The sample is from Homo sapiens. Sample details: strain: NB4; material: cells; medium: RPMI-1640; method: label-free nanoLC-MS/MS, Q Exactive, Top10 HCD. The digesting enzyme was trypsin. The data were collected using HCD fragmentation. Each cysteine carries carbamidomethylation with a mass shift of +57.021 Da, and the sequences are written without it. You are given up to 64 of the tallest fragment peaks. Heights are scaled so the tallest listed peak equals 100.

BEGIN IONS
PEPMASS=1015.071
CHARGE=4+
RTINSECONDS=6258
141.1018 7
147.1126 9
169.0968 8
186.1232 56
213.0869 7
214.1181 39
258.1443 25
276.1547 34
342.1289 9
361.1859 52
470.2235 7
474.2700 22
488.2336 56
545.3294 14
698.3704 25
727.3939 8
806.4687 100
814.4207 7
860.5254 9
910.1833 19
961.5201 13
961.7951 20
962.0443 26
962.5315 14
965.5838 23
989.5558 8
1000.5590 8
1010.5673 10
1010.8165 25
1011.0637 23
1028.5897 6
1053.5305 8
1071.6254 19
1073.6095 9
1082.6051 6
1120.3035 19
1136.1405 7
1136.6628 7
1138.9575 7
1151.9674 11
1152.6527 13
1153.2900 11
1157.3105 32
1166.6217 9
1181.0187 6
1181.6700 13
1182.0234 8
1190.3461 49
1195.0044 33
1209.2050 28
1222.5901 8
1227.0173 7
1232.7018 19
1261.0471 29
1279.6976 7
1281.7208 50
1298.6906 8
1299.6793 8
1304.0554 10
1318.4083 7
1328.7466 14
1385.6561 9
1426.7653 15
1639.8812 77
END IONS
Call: NVFIIGATNRPDIIDPAILRPGRLDQLIYIPLPDEK picked at isotope +1 85%
Explained intensity: 74%
Measured neutral mass: 4056.255 Da (M+1 peak)
Explained peaks: 147.11 is y(1), 276.15 is y(2), 488.23 is y(4), 698.37 is y(6), 1328.75 is y(11), 1209.21 is y(21)^2+, 806.47 is y(21)^3+, 1157.31 is y(31)^3+, 1195.00 is y(32)^3+, 1232.70 is y(33)^3+, 1281.72 is y(34)^3+, 214.12 is b(2), 361.19 is b(3), 474.27 is b(4), 1298.69 is b(12), 1639.88 is b(15), 910.18 is b(25)^3+, 1082.61 is b(29)^3+, 1120.30 is b(30)^3+, 1152.65 is b(31)^3+, 1190.35 is b(32)^3+, 1261.05 is b(34)^3+, 1304.06 is b(35)^3+, 258.14 is y(2)-H2O, 470.22 is y(4)-H2O, 1166.62 is b(11)-NH3, 186.12 is a(2), 1010.57 is p-NH3^4+, 141.10 is internal-PA-CO, 169.10 is internal-PA, 213.09 is internal-PD, 342.13 is internal-PDE, 1010.82 is p-NH3^4+ isotope, 1011.06 is p-NH3^4+ 2nd isotope